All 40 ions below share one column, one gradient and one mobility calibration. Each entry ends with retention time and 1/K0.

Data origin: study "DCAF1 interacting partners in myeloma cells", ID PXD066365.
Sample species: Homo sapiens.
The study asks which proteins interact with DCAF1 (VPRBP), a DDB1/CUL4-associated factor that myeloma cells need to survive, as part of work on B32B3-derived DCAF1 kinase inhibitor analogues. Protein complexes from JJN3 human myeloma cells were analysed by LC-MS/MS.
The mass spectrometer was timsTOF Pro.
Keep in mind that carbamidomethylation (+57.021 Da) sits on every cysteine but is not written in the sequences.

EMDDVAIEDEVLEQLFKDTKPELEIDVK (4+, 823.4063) RT 112.5 min; 1/K0 = 0.991
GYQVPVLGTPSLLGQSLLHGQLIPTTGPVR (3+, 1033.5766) RT 109.1 min; 1/K0 = 1.065
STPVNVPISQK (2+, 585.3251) RT 48.4 min; 1/K0 = 0.884
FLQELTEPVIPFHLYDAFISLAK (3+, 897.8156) RT 116.6 min; 1/K0 = 1.017
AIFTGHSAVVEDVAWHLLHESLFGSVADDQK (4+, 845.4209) RT 110.4 min; 1/K0 = 0.987
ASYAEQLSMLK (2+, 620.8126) RT 72.5 min; 1/K0 = 0.932
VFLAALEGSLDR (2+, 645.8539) RT 92.8 min; 1/K0 = 0.947
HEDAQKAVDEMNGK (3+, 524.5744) RT 33.0 min; 1/K0 = 0.810
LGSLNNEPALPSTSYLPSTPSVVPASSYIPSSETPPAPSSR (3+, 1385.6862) RT 100.8 min; 1/K0 = 1.176
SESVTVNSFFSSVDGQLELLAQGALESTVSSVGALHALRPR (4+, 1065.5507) RT 118.8 min; 1/K0 = 1.150
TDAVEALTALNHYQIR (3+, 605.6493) RT 89.2 min; 1/K0 = 0.873
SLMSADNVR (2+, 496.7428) RT 43.2 min; 1/K0 = 0.814
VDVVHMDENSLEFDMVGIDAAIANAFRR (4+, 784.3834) RT 115.5 min; 1/K0 = 0.969
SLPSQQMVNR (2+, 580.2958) RT 42.5 min; 1/K0 = 0.867
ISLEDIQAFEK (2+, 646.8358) RT 90.3 min; 1/K0 = 0.934
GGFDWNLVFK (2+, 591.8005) RT 100.7 min; 1/K0 = 0.887
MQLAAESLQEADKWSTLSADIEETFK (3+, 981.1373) RT 108.8 min; 1/K0 = 1.035
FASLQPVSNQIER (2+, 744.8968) RT 65.7 min; 1/K0 = 0.992
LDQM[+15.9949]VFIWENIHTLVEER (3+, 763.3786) RT 82.9 min; 1/K0 = 0.900
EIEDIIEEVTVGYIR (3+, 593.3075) RT 111.3 min; 1/K0 = 0.885
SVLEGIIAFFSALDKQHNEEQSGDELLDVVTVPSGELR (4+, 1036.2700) RT 118.7 min; 1/K0 = 1.189
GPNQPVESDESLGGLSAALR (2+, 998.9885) RT 84.0 min; 1/K0 = 1.148
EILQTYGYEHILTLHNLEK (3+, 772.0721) RT 89.6 min; 1/K0 = 0.991
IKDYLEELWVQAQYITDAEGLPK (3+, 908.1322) RT 113.2 min; 1/K0 = 1.033
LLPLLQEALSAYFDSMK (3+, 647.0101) RT 118.9 min; 1/K0 = 0.900
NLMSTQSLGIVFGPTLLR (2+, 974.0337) RT 108.3 min; 1/K0 = 1.144
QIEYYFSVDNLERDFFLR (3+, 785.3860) RT 110.5 min; 1/K0 = 0.974
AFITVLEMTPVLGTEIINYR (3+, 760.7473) RT 114.4 min; 1/K0 = 1.031
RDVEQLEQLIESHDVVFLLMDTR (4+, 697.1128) RT 111.5 min; 1/K0 = 0.920
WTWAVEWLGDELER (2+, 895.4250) RT 111.0 min; 1/K0 = 1.094
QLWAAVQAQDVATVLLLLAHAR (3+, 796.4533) RT 118.0 min; 1/K0 = 1.047
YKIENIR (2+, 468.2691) RT 37.5 min; 1/K0 = 0.819
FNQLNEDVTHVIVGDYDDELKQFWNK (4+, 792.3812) RT 106.8 min; 1/K0 = 0.981
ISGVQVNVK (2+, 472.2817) RT 11.1 min; 1/K0 = 0.837
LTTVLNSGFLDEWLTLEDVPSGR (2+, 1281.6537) RT 115.0 min; 1/K0 = 1.317
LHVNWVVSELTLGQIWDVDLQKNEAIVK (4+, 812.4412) RT 109.8 min; 1/K0 = 1.016
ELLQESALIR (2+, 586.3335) RT 73.6 min; 1/K0 = 0.895
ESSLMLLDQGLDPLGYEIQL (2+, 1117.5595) RT 118.7 min; 1/K0 = 1.228
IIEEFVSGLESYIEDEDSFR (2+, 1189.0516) RT 114.9 min; 1/K0 = 1.245
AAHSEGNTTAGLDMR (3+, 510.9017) RT 36.5 min; 1/K0 = 0.775